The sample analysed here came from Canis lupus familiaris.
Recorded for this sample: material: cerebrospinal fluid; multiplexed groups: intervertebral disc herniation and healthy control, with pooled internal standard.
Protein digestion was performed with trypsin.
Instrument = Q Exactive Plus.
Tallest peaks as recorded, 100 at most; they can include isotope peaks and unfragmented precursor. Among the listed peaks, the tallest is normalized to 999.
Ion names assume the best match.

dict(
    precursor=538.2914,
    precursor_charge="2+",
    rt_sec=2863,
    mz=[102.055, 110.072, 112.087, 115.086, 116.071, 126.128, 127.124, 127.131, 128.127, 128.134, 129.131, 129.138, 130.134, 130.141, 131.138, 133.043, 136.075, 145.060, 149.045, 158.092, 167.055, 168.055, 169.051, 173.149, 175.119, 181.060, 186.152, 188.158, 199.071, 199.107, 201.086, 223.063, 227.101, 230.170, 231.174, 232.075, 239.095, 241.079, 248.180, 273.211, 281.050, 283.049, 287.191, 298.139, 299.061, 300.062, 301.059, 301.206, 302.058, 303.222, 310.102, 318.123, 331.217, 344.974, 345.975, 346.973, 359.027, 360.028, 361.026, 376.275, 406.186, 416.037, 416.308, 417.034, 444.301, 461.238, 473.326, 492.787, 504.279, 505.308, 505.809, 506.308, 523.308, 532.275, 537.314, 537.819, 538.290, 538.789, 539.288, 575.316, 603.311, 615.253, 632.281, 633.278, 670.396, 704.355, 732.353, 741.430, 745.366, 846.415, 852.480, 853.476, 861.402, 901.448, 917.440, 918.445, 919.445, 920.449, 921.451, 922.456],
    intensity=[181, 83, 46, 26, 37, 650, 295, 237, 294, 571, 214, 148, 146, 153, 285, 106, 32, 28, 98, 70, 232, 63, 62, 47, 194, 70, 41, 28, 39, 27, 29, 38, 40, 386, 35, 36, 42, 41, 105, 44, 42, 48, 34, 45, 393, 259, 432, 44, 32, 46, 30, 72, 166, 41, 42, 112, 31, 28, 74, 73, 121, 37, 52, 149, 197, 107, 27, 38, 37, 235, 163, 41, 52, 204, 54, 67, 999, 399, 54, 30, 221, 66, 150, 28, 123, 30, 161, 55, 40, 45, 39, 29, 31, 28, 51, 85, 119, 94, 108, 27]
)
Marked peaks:
175.119: y1
406.186: y3
632.281: y5
745.366: y6
331.217: b1
444.301: b2
670.396: b4
741.430: b5
158.092: y1-NH3
318.123: y2-NH3
615.253: y5-NH3
303.222: a1
416.308: a2
538.290: precursor(2+)
298.139: internal-PEA
102.055: immonium E
112.087: immonium R-NH3
133.043: immonium C(cam)
230.170: whole tag
126.128: reporter
127.124: reporter
127.131: reporter
128.127: reporter
128.134: reporter
129.131: reporter
129.138: reporter
130.134: reporter
130.141: reporter
131.138: reporter
231.174: whole tag 13C
538.789: precursor(2+) 13C
539.288: precursor(2+) 13C2
ID: (+229.16)-TIPEAC(+57.02)R
Confidence in the match: very strong
PTMs: a TMT 6/10/11-plex tag on the N-terminus and carbamidomethylation on C6; Chemical formula: C42[13C]4H79N12[15N]O14S; Theoretical neutral mass: 1074.5695 Da; Precursor error: -1.1 ppm; Bond coverage: 5 of 6; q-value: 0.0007; Protein: Fibulin-5 (FBLN5, A0A8C0M0J8); Taxon: Canis lupus; Order not shown by the fragments: P3-E4